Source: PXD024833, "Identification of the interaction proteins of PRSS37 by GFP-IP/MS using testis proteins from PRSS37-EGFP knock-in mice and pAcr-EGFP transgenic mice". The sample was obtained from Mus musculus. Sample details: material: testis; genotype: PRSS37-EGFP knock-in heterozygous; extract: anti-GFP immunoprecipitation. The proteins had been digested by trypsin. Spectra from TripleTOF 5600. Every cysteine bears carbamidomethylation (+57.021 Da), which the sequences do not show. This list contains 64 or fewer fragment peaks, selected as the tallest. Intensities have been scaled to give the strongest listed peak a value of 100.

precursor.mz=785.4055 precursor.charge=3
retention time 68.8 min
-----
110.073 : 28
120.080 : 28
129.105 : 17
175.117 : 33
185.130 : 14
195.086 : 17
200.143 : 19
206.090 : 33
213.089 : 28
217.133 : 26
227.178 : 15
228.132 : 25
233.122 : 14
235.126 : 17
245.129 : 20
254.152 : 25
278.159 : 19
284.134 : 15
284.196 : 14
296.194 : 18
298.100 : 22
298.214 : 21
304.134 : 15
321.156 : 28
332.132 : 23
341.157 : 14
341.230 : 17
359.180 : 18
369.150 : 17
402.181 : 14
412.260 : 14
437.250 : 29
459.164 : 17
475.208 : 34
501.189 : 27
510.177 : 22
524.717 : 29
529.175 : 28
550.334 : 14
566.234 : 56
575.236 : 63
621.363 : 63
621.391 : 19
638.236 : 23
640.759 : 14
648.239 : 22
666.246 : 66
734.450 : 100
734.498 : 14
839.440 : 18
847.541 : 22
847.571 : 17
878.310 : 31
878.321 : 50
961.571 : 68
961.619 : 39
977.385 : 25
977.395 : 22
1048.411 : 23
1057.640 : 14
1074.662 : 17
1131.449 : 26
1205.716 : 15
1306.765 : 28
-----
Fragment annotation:
734.45 → y6
961.57 → y8
666.25 → b6
575.24 → b11++
621.36 → y5
566.23 → b11-H2O++
878.32 → b8
175.12 → y1
437.25 → y3
524.72 → b10++
1306.77 → y11
110.07 → H immonium
321.16 → y2-NH3
529.18 → b5
501.19 → a5
1131.45 → b11-H2O
977.39 → b9
228.13 → internal-LN
1048.41 → b10
648.24 → b6-H2O
510.18 → internal-CHPD
847.54 → y7
298.21 → internal-ILA
245.13 → internal-ML
195.09 → internal-GH
369.15 → b4
1074.66 → y9
1205.72 → y10
550.33 → y4
1057.64 → y9-NH3
284.20 → internal-ALV
341.16 → a4
640.76 → b12++
Match: SSGHCHPDVATMLNILALVYR (confidence 90%)
Modifications: only the fixed ones | Explained intensity: 62% | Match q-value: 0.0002 | Protein match: Kinesin light chain 3 (Klc3, Q91W40) | Stretches of unproven order: S1-H4, P7-D8, V19-Y20